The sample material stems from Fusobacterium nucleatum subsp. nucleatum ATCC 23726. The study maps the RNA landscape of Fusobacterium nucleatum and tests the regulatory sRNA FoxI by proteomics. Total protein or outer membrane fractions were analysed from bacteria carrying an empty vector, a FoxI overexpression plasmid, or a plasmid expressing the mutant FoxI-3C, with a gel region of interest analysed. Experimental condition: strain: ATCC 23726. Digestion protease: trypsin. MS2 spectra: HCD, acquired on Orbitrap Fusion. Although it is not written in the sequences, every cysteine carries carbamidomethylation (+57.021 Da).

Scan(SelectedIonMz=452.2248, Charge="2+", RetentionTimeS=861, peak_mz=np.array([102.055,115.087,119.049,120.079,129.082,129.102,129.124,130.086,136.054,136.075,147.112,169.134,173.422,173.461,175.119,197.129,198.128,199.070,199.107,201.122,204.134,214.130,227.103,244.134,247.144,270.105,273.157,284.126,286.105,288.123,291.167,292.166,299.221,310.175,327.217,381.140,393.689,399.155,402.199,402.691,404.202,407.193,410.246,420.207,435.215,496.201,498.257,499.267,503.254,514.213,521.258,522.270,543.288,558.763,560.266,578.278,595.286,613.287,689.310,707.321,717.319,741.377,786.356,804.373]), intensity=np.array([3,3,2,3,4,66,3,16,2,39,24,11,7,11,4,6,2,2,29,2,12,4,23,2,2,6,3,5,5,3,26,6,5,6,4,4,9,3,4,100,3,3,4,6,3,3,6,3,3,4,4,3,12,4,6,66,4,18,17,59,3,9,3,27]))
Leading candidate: VPEGTESGK (very high)
PTMs: none; Precursor error: +0.6 ppm; Share of listed intensity explained: 74%; Cleavages seen: 8 of 8; Organism: Fusobacterium nucleatum; Residues the ladder does not order: none
Annotation: 102.055 is imm E, 129.102 is y(1)-H2O, 130.086 is y(1)-NH3, 147.112 is y(1), 169.134 is a(2), 197.129 is b(2), 199.107 is internal PE-CO, 204.134 is y(2), 227.103 is internal PE, 273.157 is y(3)-H2O, 284.126 is internal PEG, 291.167 is y(3), 393.689 is y(8)-H2O++, 402.199 is y(4)-H2O, 402.691 is y(8)++, 420.207 is y(4), 503.254 is y(5)-H2O, 514.213 is internal PEGTE, 521.258 is y(5), 560.266 is y(6)-H2O, 578.278 is y(6), 613.287 is b(6), 689.310 is y(7)-H2O, 707.321 is y(7), 786.356 is y(8)-H2O, 804.373 is y(8)